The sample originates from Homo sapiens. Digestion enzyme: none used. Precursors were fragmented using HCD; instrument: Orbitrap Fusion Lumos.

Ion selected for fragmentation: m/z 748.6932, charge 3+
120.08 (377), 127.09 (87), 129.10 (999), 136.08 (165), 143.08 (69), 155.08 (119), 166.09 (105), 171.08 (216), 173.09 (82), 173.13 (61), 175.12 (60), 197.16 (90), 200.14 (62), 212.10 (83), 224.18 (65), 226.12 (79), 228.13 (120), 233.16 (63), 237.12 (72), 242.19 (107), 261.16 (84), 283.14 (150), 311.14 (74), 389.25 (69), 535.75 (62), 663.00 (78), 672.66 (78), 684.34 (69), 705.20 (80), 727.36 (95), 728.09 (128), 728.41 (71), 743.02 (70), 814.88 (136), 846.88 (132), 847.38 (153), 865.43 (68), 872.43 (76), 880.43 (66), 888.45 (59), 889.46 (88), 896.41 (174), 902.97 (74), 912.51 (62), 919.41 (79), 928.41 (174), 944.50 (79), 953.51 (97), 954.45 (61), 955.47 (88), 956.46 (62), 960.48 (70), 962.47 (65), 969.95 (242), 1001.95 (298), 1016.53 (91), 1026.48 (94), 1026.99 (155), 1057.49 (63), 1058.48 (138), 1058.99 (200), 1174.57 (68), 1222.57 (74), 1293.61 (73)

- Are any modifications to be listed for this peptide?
  Yes, the peptide has oxidation on M16.

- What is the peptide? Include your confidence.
  KLFYSTFATDDRKEGM(ox)TAF, probability 99%

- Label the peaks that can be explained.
  120.08: Imm-F; 136.08: Imm-Y; 166.09: y1+; 224.18: b2-H2O+; 237.12: y2+; 242.19: b2+; 389.25: b3+; 535.75: y9++; 727.36: precursor-CH4SO+++; 743.02: precursor-NH3+++; 814.88: y15-CH4SO++; 846.88: y15++; 847.38: y15++ M+1; 880.43: b15++; 896.41: y16-CH4SO++; 919.41: y16-H2O++; 928.41: y16++; 955.47: y8+; 969.95: y17-CH4SO++; 1001.95: y17++; 1026.48: y18-CH4SO++; 1026.99: y18-CH4SO++ M+1; 1058.48: y18++; 1058.99: y18++ M+1; 1174.57: b10+; 1222.57: y11-CH4SO+; 1293.61: y12-CH4SO+

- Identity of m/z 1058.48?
  The peak at m/z 1058.48 is y18++: the last 18 residues (LFYSTFATDDRKEGMTAF), charge 2+.

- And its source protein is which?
  Enoyl-CoA hydratase, mitochondrial (ECHS1, P30084), residues 261 to 279.